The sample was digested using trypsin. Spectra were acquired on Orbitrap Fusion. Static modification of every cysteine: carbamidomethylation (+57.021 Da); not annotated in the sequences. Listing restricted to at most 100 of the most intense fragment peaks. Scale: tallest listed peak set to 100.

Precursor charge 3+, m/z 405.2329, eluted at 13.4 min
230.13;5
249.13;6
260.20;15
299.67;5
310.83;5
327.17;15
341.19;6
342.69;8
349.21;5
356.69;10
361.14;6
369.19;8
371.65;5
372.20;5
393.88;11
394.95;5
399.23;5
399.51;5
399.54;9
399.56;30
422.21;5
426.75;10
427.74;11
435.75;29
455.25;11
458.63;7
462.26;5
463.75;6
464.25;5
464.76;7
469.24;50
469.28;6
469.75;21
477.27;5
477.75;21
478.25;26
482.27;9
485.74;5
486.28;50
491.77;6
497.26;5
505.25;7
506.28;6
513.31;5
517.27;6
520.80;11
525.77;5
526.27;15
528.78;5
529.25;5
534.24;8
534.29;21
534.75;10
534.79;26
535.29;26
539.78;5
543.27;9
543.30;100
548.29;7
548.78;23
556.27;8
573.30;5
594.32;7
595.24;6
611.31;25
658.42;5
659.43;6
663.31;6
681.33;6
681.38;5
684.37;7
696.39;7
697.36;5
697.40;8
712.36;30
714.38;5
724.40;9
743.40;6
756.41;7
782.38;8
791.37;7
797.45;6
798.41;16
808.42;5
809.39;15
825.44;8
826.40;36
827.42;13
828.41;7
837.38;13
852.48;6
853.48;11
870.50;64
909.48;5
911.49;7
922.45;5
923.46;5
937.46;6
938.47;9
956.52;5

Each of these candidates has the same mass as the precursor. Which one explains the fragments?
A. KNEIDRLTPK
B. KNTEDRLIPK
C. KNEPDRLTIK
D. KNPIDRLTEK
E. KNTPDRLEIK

Choice E, KNTPDRLEIK.

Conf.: 0.99
Peak identities: 543.30 is y9++; 870.50 is y7; 469.24 is b8-NH3++; 486.28 is y8++; 712.36 is b6; 399.56 is parent-NH3+++; 435.75 is y7++; 535.29 is y9-NH3++ isotope; 534.79 is y9-NH3++; 611.31 is internal PDRLE; 477.75 is b8++; 534.29 is b9++; 327.17 is b3-NH3; 260.20 is y2; 853.48 is y7-NH3; 426.75 is y7-H2O++; 356.69 is b6++; 724.40 is internal PDRLEI; 482.27 is internal PDRL; 369.19 is internal PDR; 556.27 is b5; 756.41 is y6-NH3; 852.48 is y7-H2O; 937.46 is b8-NH3; 399.23 is parent-H2O+++; 477.27 is y8-H2O++; 525.77 is b9-NH3++; 808.42 is b7-NH3; 658.42 is y5